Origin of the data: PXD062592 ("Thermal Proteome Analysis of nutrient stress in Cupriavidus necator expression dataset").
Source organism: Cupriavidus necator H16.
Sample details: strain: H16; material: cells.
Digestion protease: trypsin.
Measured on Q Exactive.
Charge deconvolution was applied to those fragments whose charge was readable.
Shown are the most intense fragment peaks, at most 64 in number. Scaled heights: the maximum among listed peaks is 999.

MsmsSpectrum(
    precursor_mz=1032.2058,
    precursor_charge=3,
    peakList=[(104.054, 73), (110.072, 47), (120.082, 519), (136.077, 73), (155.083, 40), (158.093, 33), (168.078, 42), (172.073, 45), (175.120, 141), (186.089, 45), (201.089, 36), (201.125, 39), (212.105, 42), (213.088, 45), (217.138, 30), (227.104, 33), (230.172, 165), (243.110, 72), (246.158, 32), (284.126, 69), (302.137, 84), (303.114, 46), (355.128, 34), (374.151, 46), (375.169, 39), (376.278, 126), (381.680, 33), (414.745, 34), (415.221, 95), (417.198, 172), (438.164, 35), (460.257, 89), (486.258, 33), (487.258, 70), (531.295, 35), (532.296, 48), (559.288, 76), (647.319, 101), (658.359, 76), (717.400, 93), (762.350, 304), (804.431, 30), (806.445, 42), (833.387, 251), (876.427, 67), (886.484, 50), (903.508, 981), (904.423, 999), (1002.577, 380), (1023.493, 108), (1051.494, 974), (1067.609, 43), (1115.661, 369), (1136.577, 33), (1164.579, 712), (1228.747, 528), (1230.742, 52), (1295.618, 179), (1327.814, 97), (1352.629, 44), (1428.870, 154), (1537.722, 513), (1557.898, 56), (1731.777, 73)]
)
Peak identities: 175.120 is y1 +R | 246.158 is y2 +A | 903.508 is y9 | 1002.577 is y10 +V | 1115.661 is y11 +I | 1228.747 is y12 +I | 1327.814 is y13 +V | 1428.870 is y14 +T | 1557.898 is y15 +E | 532.296 is b4 | 647.319 is b5 +D | 762.350 is b6 +D | 833.387 is b7 +A | 904.423 is b8 +A | 1051.494 is b9 +F | 1164.579 is b10 +L | 1295.618 is b11 +M | 1352.629 is b12 +G | 1537.722 is b14 +NA | 158.093 is y1-NH3 | 886.484 is y9-NH3 | 876.427 is a8 | 1023.493 is a9 | 1136.577 is a10 | 155.083 is internal PG | 172.073 is internal GN | 186.089 is internal NA | 201.089 is internal AE | 201.125 is internal TV | 243.110 is internal GNA | 284.126 is internal AET-H2O | 302.137 is internal AET | 303.114 is internal MGN | 374.151 is internal MGNA | 375.169 is internal PGYG | 559.288 is internal PGYGLA | 104.054 is imm(M) | 120.082 is imm(F) | 136.077 is imm(Y) | 230.172 is cleaved tag
Assignment: [TMT6plex]-SGSADDAAFLMGNAETVIIVPGYGLAVAR (confidence 0.99)
Formula: C134[13C]4H221N34[15N]O43S | Precursor error: -1.7 ppm | Intensity explained: 86% | Bonds covered: 18 of 28 | Order taken from the database: S1-A4, N13-A14, P21-V27